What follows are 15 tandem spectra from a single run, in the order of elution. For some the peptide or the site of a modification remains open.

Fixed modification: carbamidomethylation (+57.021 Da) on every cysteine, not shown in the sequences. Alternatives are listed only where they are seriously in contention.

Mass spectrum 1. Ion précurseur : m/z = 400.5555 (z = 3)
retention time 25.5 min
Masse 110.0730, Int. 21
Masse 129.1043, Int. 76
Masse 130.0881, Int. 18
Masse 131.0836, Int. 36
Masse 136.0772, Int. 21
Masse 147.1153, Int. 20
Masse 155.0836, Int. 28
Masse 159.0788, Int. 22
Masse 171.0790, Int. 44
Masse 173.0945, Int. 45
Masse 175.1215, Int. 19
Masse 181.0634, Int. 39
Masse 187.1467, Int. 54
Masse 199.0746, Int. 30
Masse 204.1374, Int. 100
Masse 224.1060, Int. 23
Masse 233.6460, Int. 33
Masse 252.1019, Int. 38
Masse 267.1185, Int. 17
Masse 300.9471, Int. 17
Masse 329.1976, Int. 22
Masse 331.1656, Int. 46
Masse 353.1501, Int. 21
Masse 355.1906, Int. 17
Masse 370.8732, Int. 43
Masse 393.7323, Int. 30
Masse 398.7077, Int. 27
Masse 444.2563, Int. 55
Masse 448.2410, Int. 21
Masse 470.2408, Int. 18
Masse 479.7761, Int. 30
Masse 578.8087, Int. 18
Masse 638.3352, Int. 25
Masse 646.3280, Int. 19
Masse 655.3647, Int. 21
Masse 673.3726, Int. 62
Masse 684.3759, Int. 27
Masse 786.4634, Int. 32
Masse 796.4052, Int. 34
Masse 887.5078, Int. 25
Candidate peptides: unknown
Neutral mass: 1198.645 Da

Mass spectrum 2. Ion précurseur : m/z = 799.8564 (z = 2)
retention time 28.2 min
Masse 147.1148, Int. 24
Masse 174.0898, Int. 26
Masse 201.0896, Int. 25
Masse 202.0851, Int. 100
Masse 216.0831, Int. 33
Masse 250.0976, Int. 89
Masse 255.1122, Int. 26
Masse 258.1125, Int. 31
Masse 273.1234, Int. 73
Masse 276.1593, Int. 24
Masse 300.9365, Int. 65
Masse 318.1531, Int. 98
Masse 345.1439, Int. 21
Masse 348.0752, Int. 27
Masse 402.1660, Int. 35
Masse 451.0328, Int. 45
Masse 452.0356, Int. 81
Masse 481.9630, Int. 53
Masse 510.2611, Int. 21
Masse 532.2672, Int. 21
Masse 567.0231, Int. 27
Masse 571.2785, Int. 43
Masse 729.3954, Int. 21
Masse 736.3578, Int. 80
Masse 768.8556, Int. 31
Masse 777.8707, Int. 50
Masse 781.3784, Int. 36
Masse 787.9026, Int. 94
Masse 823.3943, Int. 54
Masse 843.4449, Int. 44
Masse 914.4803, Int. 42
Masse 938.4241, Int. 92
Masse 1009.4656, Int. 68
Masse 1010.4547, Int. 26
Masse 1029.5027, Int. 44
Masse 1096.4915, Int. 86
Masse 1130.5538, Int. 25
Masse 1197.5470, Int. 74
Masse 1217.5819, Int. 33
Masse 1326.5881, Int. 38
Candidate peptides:
  NSAETSAN(deam)SPEAYEK 99%
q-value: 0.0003; Neutral mass: 1597.698 Da
Peak labels: b2 = 202.0851, y8 = 938.4241, y10 = 1096.4915, y6 = 736.3578, y11 = 1197.5470, b3 = 273.1234, y9 = 1009.4656, y7 = 823.3943, y12 = 1326.5881, b4 = 402.1660, a2 = 174.0898, b3-H2O = 255.1122, int(AE) = 201.0896, y2 = 276.1593, y1 = 147.1148, y4 = 510.2611

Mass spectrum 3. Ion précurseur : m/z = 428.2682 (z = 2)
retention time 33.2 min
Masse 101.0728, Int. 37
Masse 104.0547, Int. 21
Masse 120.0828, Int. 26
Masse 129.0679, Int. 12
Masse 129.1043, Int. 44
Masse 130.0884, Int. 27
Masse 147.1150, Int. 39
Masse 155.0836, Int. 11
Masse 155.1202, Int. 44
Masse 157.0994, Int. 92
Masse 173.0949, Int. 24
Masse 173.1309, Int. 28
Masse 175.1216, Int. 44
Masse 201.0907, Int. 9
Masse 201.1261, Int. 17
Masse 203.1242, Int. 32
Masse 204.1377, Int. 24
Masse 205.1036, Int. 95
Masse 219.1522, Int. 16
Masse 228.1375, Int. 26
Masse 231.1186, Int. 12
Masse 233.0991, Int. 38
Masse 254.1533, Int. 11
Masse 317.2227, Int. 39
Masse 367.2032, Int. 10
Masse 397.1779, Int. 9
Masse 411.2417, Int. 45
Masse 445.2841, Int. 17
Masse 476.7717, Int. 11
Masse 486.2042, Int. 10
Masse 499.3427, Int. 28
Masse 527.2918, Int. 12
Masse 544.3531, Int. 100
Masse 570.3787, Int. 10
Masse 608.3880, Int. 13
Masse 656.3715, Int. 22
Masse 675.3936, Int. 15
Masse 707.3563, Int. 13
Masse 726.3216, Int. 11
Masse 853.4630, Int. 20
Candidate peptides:
  VFLKYGK picked at isotope +1 50%
  another sequence or form 50%
Neutral mass: 854.522 Da (M+1 peak)
Peak labels: y1 = 147.1150, y1-NH3 = 130.0884, immonium F = 120.0828, y2 = 204.1377, a2 = 219.1522, y5 = 608.3880, y3 = 367.2032

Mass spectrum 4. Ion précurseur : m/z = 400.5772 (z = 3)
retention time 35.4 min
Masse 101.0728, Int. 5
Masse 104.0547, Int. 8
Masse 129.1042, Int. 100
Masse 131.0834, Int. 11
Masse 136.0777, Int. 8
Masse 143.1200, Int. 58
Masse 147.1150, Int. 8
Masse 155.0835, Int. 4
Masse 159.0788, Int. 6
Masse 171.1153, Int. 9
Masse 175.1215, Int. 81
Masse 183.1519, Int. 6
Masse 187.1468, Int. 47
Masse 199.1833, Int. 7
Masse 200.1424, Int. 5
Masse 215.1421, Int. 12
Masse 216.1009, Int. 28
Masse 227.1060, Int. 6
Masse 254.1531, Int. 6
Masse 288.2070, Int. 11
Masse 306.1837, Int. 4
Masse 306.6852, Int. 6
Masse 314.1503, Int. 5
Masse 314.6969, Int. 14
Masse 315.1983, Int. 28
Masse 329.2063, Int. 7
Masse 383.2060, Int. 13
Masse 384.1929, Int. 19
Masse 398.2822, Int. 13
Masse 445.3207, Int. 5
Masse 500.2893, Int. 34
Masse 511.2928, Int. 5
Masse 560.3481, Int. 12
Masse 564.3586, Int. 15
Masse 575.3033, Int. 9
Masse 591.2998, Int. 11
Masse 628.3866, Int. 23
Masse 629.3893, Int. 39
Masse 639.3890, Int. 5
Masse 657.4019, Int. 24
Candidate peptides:
  TLTNLPN(deam)GLKK 90%
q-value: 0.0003; Taxon: Carnobacterium divergens; Neutral mass: 1198.710 Da
Peak labels: y1-H2O = 129.1042, a2 = 187.1468, y6 = 657.4019, y5 = 560.3481, b2 = 215.1421, y1 = 147.1150, y6^2+ = 329.2063, y4 = 445.3207

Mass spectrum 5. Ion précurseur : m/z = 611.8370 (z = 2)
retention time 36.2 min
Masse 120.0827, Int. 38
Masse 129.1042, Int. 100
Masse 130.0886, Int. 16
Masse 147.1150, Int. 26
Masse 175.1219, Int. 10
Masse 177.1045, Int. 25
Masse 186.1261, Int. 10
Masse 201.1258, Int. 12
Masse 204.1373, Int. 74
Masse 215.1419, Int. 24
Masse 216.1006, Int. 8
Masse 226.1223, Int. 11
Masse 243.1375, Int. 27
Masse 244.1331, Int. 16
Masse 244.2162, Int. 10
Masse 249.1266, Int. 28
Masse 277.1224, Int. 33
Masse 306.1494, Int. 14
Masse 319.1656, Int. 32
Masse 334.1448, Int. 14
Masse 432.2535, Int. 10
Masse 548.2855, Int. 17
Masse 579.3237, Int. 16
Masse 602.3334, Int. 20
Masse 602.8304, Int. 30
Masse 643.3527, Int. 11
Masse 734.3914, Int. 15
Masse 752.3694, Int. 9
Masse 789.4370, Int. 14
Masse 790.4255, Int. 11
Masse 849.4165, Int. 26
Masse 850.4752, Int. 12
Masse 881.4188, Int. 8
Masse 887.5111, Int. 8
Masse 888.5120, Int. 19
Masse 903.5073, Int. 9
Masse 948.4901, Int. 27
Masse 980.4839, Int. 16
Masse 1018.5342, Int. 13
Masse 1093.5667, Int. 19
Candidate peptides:
  KDQGTIFIDGK picked at isotope +1 99%
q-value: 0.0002; Neutral mass: 1221.659 Da (M+1 peak)
Peak labels: y1-H2O = 129.1042, y2 = 204.1373, immonium F = 120.0827, y3 = 319.1656, prec-H2O^2+ M+1 = 602.8304, y1 = 147.1150, prec-H2O^2+ = 602.3334, y10 = 1093.5667, y1-NH3 = 130.0886, y5 = 579.3237, b2 = 244.1331, b9 = 1018.5342, y8 = 850.4752, b7 = 790.4255, b6 = 643.3527, b2-H2O = 226.1223, y2-H2O = 186.1261, y4 = 432.2535, b8 = 903.5073

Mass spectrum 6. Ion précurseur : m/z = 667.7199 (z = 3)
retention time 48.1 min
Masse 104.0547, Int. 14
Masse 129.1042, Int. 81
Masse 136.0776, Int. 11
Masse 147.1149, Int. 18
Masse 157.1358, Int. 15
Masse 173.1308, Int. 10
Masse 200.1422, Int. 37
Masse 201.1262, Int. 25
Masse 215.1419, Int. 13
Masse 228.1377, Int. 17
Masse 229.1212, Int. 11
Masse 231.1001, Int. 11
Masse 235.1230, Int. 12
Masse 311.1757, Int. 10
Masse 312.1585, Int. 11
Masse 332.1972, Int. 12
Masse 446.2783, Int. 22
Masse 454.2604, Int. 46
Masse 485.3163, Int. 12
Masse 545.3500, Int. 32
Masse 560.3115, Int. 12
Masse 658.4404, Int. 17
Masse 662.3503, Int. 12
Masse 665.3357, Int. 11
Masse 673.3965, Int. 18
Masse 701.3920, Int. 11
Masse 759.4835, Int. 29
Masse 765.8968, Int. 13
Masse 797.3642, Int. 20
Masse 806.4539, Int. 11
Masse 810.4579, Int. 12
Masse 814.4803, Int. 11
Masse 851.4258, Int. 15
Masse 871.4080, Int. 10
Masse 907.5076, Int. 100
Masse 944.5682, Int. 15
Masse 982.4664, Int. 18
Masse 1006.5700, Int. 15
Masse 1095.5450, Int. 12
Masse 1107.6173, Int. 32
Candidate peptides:
  KATAIESINQGQTLVASIR picked at isotope +1 90%
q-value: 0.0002; Taxon: Carnobacterium divergens; Neutral mass: 2000.138 Da (M+1 peak)
Peak labels: b2 = 200.1422, y5 = 545.3500, y7 = 759.4835, y4 = 446.2783, a7 = 673.3965, y6 = 658.4404, y9 = 944.5682, b5 = 485.3163, y15-NH3^2+ = 806.4539, b8 = 814.4803, b7 = 701.3920

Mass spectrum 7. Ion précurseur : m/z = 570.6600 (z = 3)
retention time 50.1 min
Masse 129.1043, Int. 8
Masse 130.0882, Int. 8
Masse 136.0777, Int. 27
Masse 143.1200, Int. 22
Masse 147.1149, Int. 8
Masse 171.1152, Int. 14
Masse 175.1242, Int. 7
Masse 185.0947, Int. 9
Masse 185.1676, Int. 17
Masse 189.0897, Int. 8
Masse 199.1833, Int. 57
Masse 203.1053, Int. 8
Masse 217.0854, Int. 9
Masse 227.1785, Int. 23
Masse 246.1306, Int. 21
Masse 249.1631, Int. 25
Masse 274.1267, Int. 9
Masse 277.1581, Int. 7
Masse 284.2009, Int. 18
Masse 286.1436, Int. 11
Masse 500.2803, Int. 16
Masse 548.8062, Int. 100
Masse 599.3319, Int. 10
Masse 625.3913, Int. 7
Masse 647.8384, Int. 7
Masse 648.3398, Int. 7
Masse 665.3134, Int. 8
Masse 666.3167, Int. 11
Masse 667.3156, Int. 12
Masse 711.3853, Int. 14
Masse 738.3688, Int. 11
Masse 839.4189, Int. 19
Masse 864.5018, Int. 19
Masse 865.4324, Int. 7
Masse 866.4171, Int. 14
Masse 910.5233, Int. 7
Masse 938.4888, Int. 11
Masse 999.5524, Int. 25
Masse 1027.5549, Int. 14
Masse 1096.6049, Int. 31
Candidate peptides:
  ILGIDTPPNYHIISR picked at isotope +1 90%
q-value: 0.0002; Taxon: Carnobacterium divergens; Neutral mass: 1708.958 Da (M+1 peak)
Peak labels: y9^2+ = 548.8062, a2 = 199.1833, y9 = 1096.6049, immonium Y = 136.0777, y8 = 999.5524, b2 = 227.1785, int(LG-CO) = 143.1200, b3 = 284.2009, y8^2+ = 500.2803, int(LG) = 171.1152, int(GID) = 286.1436, y10^2+ = 599.3319, int(DT) = 217.0854, int(DT-CO) = 189.0897, y5 = 625.3913, y1 = 175.1242, y11-H2O^2+ M+1 = 648.3398, y11-H2O^2+ = 647.8384

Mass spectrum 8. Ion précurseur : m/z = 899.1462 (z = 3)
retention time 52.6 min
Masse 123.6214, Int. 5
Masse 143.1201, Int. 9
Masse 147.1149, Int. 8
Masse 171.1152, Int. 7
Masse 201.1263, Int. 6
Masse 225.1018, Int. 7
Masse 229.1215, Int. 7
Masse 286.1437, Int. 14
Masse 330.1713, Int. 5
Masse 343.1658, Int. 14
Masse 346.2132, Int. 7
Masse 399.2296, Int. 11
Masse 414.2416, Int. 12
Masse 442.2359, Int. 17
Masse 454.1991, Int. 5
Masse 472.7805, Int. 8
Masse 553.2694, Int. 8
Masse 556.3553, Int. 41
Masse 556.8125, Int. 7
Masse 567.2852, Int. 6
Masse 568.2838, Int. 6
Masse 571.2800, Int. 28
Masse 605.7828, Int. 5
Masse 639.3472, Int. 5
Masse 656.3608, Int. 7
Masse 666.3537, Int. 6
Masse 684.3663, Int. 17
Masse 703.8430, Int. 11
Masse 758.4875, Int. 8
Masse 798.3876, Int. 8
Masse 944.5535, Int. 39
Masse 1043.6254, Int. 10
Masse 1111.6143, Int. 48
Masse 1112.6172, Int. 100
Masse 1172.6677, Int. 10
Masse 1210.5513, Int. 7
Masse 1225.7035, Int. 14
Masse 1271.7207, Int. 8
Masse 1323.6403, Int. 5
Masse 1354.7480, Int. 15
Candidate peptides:
  SHPVEFTPEEGITVEVPSNTSVIVK 90%
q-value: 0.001; Taxon: Carnobacterium divergens; Neutral mass: 2694.417 Da
Peak labels: y9 = 944.5535, b13-H2O^2+ = 703.8430, y10 = 1043.6254, y11 = 1172.6677, y9^2+ = 472.7805, b7 = 798.3876, y1 = 147.1149, b2 = 225.1018, b11 = 1210.5513, int(TVE) = 330.1713, b12 = 1323.6403, b11^2+ = 605.7828

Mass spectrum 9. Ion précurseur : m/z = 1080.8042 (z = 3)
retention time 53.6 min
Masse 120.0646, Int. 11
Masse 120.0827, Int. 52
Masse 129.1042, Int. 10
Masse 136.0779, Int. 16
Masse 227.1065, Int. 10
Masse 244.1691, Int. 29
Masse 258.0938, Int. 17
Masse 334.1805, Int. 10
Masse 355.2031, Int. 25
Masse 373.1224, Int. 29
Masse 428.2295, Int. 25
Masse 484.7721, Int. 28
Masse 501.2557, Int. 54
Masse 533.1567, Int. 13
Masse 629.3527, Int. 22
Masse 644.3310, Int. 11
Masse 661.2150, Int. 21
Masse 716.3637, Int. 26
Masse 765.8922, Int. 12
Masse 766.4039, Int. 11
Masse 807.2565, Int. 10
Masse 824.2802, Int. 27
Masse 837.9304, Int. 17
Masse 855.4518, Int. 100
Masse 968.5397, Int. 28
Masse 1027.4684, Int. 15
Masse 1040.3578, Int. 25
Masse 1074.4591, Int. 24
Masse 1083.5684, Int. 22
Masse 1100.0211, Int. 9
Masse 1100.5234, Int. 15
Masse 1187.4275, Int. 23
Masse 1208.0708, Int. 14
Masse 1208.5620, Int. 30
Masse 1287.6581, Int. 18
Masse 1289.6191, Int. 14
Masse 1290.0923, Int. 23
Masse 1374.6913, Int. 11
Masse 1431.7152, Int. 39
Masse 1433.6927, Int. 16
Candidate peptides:
  CPDCQYSEFFDDGSVGSGFDLPEKPCPK picked at isotope +2 99%
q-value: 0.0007; Taxon: Carnobacterium divergens; Neutral mass: 3239.391 Da (M+2 peak)
Peak labels: y7 = 855.4518, y4 = 501.2557, immonium F = 120.0827, y13 = 1431.7152, y22^2+ M+1 = 1208.5620, y2 = 244.1691, b3 = 373.1224, y8 = 968.5397, y8^2+ = 484.7721, b6 = 824.2802, y13^2+ = 716.3637, b8 = 1040.3578, y7^2+ = 428.2295, int(PEK) = 355.2031, prec-NH3^3+ = 1074.4591, b9 = 1187.4275, y5 = 629.3527, y9 = 1083.5684, b5 = 661.2150, y11 = 1287.6581, y16^2+ = 837.9304, b2 = 258.0938, immonium Y = 136.0779, y20^2+ M+1 = 1100.5234, y22^2+ = 1208.0708, b4 = 533.1567, y14^2+ = 765.8922, y12 = 1374.6913, y11^2+ = 644.3310, int(PE) = 227.1065, y1-H2O = 129.1042, b6-NH3 = 807.2565, y20^2+ = 1100.0211

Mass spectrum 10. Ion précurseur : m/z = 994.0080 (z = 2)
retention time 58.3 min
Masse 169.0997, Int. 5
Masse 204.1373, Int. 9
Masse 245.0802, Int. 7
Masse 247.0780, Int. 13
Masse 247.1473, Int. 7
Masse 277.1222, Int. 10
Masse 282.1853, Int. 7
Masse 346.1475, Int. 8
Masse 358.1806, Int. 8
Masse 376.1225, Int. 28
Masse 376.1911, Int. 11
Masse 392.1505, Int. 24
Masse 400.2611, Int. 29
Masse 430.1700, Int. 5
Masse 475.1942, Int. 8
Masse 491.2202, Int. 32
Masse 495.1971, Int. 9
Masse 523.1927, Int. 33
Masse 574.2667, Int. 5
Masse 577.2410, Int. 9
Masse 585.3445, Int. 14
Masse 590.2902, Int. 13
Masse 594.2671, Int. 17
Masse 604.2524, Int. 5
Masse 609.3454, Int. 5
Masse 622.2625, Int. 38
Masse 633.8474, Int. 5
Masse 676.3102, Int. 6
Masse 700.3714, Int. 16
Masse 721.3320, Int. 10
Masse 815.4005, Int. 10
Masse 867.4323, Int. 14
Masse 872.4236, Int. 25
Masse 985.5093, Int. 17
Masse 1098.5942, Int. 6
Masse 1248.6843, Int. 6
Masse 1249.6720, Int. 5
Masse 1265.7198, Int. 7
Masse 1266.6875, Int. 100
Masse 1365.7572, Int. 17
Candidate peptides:
  MDEFVVPAIIGN(deam)DGQPVGK 99%
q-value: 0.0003; Taxon: Carnobacterium divergens; Neutral mass: 1986.001 Da
Peak labels: y13 = 1266.6875, b5 = 622.2625, b4 = 523.1927, int(DEFV) = 491.2202, y4 = 400.2611, b3 = 376.1225, y9 = 872.4236, int(DEF) = 392.1505, y10 = 985.5093, a5 = 594.2671, y14 = 1365.7572, y7 = 700.3714, y6 = 585.3445, b2 = 247.0780, int(EFV) = 376.1911, b6 = 721.3320, int(EF) = 277.1222, y8 = 815.4005, y2 = 204.1373, a4 = 495.1971, int(EFV-H2O) = 358.1806, int(FV) = 247.1473, int(PAI) = 282.1853, int(DE) = 245.0802, y13-H2O = 1248.6843, y11 = 1098.5942, b5-H2O = 604.2524, y13^2+ = 633.8474, int(PA) = 169.0997

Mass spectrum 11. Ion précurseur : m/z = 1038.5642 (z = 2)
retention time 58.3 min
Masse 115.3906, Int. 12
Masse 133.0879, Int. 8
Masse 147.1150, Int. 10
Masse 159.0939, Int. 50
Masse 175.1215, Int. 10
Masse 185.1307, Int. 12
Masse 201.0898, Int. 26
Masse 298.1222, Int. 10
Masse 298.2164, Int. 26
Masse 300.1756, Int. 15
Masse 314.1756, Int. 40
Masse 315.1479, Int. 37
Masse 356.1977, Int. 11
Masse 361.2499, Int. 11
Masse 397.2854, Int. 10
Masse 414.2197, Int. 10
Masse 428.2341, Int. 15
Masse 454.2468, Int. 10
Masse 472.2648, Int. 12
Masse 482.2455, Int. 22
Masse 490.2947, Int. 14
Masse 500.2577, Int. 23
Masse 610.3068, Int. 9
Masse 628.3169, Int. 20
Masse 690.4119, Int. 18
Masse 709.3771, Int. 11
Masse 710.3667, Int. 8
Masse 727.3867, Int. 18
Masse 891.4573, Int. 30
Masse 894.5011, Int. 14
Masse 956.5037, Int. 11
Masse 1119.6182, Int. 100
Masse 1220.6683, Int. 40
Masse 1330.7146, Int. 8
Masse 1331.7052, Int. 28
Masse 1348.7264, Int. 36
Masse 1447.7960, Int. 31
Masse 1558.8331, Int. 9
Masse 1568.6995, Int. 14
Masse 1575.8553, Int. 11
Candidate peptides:
  EALWQVQTPQGFSIETIK picked at isotope +1 99%
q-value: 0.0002; Taxon: Carnobacterium divergens; Neutral mass: 2075.114 Da (M+1 peak)
Peak labels: y10 = 1119.6182, immonium W = 159.0939, b3 = 314.1756, y11 = 1220.6683, int(WQ) = 315.1479, y12 = 1348.7264, y13 = 1447.7960, y12-NH3 = 1331.7052, b2 = 201.0898, b4 = 500.2577, b4-H2O = 482.2455, b5 = 628.3169, b6 = 727.3867, y6 = 690.4119, int(LW) = 300.1756, int(LWQ) = 428.2341, y4 = 490.2947, y8 = 894.5011, int(AL) = 185.1307, a4 = 472.2648, b8 = 956.5037, y3 = 361.2499, int(QVQ) = 356.1977, b6-H2O = 709.3771, y14 = 1575.8553, y1 = 147.1150, int(WQV) = 414.2197, b5-H2O = 610.3068, y14-NH3 = 1558.8331, b6-NH3 = 710.3667, y12-H2O = 1330.7146

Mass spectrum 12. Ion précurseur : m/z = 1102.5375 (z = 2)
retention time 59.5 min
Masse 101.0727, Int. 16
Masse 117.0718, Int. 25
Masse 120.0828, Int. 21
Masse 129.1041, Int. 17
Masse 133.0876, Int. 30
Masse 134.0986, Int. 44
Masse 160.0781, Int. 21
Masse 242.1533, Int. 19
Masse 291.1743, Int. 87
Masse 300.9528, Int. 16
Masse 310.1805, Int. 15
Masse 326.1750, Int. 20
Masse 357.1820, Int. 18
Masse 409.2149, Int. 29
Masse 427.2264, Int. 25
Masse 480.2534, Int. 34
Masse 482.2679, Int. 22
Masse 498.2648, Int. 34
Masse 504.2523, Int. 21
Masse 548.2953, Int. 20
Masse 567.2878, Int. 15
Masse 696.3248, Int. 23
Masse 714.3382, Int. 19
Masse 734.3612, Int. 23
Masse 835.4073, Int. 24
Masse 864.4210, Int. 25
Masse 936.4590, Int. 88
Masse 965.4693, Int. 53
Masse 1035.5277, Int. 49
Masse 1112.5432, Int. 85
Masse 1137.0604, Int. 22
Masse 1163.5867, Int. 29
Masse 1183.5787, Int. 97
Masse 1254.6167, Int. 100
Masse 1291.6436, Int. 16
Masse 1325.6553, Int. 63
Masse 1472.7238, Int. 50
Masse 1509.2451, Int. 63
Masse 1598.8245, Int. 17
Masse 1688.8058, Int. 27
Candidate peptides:
  ETLTASEFAAAFTN(-nh3)GVETAYK 70%
  another sequence or form 30%
Neutral mass: 2203.060 Da
Peak labels: y12 = 1254.6167, y11 = 1183.5787, y10 = 1112.5432, y13 = 1325.6553, y9 = 965.4693, y14 = 1472.7238, b5-H2O = 498.2648, y16 = 1688.8058, y8 = 864.4210, b4-H2O = 427.2264, y4 = 482.2679, immonium F = 120.0828, b3-H2O = 326.1750, b7-H2O = 714.3382, y1-H2O = 129.1041, y2 = 310.1805

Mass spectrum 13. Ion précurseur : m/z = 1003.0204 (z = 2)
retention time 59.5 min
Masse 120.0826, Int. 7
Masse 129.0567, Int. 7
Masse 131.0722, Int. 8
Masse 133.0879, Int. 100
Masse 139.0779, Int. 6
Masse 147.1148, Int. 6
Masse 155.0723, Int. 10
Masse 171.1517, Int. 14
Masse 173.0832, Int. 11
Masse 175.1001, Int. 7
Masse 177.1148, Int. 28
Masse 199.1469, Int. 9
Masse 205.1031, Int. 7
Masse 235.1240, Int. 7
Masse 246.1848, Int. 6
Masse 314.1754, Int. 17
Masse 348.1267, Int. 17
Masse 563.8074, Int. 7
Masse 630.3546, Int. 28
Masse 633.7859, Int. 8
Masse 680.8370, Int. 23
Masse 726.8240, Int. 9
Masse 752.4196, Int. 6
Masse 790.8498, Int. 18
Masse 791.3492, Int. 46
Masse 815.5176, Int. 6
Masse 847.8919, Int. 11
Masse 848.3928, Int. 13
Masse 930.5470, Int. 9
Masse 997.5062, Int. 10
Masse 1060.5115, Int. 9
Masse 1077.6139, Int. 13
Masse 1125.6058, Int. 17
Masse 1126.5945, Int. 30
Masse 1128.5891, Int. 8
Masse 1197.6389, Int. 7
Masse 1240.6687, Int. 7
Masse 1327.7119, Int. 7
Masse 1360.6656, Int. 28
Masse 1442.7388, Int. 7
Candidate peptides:
  VVDFTDSYFDAGQSLLVK picked at isotope +1 90%
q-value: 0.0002; Neutral mass: 2004.026 Da (M+1 peak)
Peak labels: b3 = 314.1754, a2 = 171.1517, y10 = 1077.6139, y9 = 930.5470, b2 = 199.1469, immonium F = 120.0826, y11 = 1240.6687, y13 = 1442.7388, y12 = 1327.7119, y8 = 815.5176, y2 = 246.1848, y1 = 147.1148

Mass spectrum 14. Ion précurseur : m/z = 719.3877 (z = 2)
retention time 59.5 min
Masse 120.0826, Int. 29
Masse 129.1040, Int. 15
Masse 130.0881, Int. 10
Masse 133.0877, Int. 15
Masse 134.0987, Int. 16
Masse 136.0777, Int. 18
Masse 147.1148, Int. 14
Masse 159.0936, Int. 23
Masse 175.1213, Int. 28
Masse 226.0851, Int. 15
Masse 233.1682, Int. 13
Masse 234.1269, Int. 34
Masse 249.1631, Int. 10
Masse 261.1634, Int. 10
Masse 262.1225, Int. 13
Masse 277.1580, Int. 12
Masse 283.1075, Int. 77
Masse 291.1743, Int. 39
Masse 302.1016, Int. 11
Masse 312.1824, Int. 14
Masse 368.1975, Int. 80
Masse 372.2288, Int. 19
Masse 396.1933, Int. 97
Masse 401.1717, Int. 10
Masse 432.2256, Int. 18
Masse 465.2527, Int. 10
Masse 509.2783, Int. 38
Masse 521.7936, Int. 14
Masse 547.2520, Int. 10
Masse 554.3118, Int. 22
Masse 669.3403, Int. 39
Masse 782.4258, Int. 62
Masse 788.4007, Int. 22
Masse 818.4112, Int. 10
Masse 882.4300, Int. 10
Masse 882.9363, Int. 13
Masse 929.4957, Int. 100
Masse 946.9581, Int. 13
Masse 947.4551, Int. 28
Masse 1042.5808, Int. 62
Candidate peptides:
  AN(-nh3)GGILFLDEIHR 70%
  another sequence or form 30%
Neutral mass: 1436.761 Da
Peak labels: y7 = 929.4957, b5 = 396.1933, a5 = 368.1975, b4 = 283.1075, y8 = 1042.5808, y6 = 782.4258, y5 = 669.3403, b6 = 509.2783, immonium F = 120.0826, y1 = 175.1213, y4 = 554.3118, b3 = 226.0851, y8^2+ = 521.7936, y2 = 312.1824, int(LF-CO) = 233.1682, int(LF) = 261.1634, y7^2+ = 465.2527

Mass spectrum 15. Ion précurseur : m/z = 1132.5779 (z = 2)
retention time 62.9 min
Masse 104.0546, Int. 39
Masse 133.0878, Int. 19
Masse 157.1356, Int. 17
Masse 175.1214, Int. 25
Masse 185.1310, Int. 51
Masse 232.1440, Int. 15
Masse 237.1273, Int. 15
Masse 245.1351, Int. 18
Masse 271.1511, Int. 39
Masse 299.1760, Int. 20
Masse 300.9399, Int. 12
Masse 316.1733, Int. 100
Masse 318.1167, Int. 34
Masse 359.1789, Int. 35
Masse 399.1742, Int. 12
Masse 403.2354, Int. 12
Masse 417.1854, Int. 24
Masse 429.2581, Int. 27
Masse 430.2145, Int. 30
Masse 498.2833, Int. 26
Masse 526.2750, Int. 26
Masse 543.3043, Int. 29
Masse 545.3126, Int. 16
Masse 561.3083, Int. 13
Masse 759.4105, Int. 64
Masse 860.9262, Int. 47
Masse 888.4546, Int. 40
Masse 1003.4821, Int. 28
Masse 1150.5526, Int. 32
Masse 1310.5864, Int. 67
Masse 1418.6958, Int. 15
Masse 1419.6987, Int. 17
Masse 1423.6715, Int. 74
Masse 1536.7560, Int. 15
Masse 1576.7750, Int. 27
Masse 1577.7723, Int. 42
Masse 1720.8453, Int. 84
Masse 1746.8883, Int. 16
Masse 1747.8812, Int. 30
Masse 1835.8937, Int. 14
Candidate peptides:
  ALMLNPSILCFDEPTSALDR picked at isotope +1 99%
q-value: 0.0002; Taxon: Carnobacterium divergens; Neutral mass: 2263.141 Da (M+1 peak)
Peak labels: b3 = 316.1733, y15 = 1720.8453, y12 = 1423.6715, y11 = 1310.5864, y7 = 759.4105, b2 = 185.1310, y15^2+ = 860.9262, y8 = 888.4546, immonium M = 104.0546, int(MLN) = 359.1789, y10 = 1150.5526, b5 = 543.3043, y9 = 1003.4821, b4 = 429.2581, b5-NH3 = 526.2750, y1 = 175.1214, int(LM) = 245.1351, a2 = 157.1356, y13 = 1536.7560, y5 = 561.3083, y3 = 403.2354

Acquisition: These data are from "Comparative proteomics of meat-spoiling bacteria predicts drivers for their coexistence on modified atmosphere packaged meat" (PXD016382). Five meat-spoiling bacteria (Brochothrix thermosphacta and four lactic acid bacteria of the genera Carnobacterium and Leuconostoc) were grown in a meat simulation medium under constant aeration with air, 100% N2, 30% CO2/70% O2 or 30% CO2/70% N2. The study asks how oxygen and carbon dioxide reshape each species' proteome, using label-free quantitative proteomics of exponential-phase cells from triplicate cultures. The sample: material: bacterial cells; medium: meat simulation medium; time: exponential growth phase. Proteolysis was carried out with trypsin. For these measurements the instrument was Q Exactive HF-X and fragmentation was done by HCD.